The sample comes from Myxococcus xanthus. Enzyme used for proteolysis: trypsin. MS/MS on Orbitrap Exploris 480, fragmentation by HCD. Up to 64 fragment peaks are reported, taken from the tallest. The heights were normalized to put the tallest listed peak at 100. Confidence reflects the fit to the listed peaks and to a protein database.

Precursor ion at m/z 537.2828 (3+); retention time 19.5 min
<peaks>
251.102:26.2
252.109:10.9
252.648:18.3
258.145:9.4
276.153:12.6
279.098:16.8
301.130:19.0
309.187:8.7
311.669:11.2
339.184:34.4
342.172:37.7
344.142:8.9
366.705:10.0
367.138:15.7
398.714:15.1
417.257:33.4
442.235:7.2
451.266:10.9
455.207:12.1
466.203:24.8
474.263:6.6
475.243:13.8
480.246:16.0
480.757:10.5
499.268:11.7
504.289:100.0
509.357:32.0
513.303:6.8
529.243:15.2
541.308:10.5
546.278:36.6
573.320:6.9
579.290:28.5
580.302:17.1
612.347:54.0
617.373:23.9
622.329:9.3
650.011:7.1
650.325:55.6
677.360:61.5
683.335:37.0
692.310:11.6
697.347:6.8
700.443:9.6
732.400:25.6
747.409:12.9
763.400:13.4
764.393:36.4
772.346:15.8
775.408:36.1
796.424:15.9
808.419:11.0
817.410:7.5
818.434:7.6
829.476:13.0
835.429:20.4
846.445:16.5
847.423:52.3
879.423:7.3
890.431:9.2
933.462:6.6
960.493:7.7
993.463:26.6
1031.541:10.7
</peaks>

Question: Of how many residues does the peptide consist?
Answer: The peptide is 16 residues long.

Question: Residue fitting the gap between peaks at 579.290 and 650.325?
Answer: The separation is 71.035, consistent with alanine (A) at residue mass 71.037.

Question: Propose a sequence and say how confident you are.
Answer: GGHDVIALDDLSGGKR
Est. probability: 0.99
Other candidates: none

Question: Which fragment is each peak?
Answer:
ion	m/z
y(4)	417.257
y(5)	504.289
y(5)^2+	252.648
y(6)	617.373
y(6)^2+	309.187
y(7)	732.400
y(7)^2+	366.705
y(8)	847.423
y(9)	960.493
y(9)^2+	480.757
y(10)	1031.541
y(14)^3+	499.268
b(3)	252.109
b(4)	367.138
b(5)	466.203
b(6)	579.290
b(7)	650.325
b(8)	763.400
b(10)	993.463
a(7)	622.329
int. LSG	258.145
int. LDD	344.142